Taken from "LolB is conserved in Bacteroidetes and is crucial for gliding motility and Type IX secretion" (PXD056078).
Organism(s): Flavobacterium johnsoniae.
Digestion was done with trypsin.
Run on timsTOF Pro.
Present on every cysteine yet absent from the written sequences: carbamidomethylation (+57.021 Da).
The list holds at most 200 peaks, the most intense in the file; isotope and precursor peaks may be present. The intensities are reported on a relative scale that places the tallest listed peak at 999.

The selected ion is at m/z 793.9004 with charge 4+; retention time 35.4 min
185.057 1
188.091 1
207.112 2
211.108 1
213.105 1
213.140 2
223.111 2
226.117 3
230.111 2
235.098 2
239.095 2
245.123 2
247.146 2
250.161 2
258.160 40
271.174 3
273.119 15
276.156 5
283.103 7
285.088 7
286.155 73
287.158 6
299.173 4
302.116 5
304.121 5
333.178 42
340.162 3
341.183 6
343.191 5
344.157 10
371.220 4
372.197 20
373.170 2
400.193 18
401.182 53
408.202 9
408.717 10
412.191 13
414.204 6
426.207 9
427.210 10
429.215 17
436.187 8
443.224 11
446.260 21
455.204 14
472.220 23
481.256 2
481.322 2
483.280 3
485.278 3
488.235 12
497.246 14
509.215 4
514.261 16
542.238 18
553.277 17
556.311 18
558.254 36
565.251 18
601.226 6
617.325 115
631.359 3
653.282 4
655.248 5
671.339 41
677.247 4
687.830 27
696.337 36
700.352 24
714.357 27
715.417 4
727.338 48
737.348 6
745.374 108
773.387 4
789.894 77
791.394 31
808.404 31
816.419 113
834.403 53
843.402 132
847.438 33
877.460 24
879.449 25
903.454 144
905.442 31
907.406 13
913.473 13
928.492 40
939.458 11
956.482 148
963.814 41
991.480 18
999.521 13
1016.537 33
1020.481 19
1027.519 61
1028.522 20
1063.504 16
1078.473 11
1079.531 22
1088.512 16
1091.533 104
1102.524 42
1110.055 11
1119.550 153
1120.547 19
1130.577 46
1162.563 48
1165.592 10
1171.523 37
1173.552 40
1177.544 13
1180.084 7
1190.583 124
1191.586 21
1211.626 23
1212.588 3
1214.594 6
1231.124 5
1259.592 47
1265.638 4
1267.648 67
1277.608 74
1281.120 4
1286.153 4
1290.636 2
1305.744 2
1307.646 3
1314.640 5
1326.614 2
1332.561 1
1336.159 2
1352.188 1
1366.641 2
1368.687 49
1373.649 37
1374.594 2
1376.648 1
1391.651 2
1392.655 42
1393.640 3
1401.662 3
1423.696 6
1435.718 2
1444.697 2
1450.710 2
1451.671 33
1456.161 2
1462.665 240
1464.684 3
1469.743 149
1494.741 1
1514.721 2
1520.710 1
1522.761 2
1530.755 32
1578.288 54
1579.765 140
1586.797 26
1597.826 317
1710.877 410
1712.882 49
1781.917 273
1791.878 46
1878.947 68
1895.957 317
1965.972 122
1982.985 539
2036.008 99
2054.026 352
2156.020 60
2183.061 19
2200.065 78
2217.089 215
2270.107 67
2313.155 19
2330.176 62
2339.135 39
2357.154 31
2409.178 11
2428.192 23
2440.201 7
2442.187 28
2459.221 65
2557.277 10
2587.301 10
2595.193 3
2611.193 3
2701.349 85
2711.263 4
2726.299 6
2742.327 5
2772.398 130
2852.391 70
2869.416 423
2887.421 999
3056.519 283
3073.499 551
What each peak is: 276.156 y2 +EK, 333.178 y3 +G, 446.260 y4 +L, 617.325 y6 +GN, 816.419 y8 +AQ, 408.717 y8 2+, 903.454 y9 +S, 1016.537 y10 +L, 1130.577 y11 +N, 1267.648 y12 +H, 1368.687 y13 +T, 1469.743 y14 +T, 1710.877 y16 +LQ, 1781.917 y17 +A, 1895.957 y18 +N, 1982.985 y19 +S, 2054.026 y20 +A, 1027.519 y20 2+, 2217.089 y21 +Y, 2330.176 y22 +L, 1165.592 y22 2+, 2459.221 y23 +E, 2587.301 y24 +K, 2701.349 y25 +N, 2772.398 y26 +A, 2887.421 y27 +D, 3073.499 y28 +W, 286.155 b2 +VW, 401.182 b3 +D, 472.220 b4 +A, 714.357 b6 +NK, 843.402 b7 +E, 956.482 b8 +L, 1119.550 b9 +Y, 1190.583 b10 +A, 1277.608 b11 +S, 1391.651 b12 +N, 696.337 b12 2+, 2270.107 b20, 2357.154 b21 +S, 2428.192 b22 +A, 1214.594 b22 2+, 443.224 y9-H2O 2+, 999.521 y10-NH3, 1579.765 y15-H2O, 847.438 y16-NH3 2+, 1878.947 y18-NH3, 1965.972 y19-NH3, 2036.008 y20-H2O, 2200.065 y21-NH3, 2313.155 y22-NH3, 2442.187 y23-NH3, 2869.416 y27-H2O, 939.458 b8-NH3, 1102.524 b9-NH3, 1173.552 b10-NH3, 1259.592 b11-H2O, 1373.649 b12-H2O, 1444.697 b13-H2O, 2339.135 b21-H2O, 258.160 a2, 928.492 a8, 1586.797 precursor 2+, 273.119 int. ASN, 299.173 int. NAL, 302.116 int. WD, 340.162 int. TTH, 344.157 int. ASNA, 287.158 b2 iso1, 1120.547 b9 iso1, 1191.586 b10 iso1
Proposed sequence: VWDANKELYASNALQTTHNLSAQGNLGEK
Certainty: 0.99
Modified residues: none; Chemical formula: C137H214N40O47; Share of listed intensity explained: 73%; Stretches of unproven order: L14-Q15, G24-N25, E28-K29